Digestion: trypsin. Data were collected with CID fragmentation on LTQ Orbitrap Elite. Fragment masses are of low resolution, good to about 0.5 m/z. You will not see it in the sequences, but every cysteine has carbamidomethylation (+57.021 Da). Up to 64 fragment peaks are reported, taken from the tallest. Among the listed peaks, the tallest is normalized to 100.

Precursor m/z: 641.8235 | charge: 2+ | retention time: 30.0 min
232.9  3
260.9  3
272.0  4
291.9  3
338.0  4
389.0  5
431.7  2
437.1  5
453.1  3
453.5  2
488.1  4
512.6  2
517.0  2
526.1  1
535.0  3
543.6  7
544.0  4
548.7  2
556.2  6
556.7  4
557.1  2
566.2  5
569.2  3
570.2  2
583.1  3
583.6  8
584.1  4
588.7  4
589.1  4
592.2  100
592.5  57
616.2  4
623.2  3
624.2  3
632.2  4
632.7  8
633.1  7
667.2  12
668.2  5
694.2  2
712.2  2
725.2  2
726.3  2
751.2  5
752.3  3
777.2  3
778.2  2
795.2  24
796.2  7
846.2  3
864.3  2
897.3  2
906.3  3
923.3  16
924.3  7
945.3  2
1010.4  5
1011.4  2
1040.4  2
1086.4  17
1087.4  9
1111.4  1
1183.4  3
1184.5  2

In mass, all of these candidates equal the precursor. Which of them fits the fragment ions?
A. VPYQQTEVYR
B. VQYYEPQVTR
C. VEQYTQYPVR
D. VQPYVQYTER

The answer is A, VPYQQTEVYR. b and y ion matches: 14 for A, 2 for B, 2 for C and 4 for D.

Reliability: very high, 99%
Assigned peaks: 338.0 y2, 437.1 y3, 566.2 y4, 667.2 y5, 795.2 y6, 923.3 y7, 1086.4 y8, 543.6 y8²⁺, 1183.4 y9, 592.2 y9²⁺, 488.1 b4, 616.2 b5, 846.2 b7, 945.3 b8, 777.2 y6-H2O, 906.3 y7-NH3, 632.7 precursor-H2O²⁺, 668.2 y5 isotope, 796.2 y6 isotope, 924.3 y7 isotope, 1087.4 y8 isotope, 1184.5 y9 isotope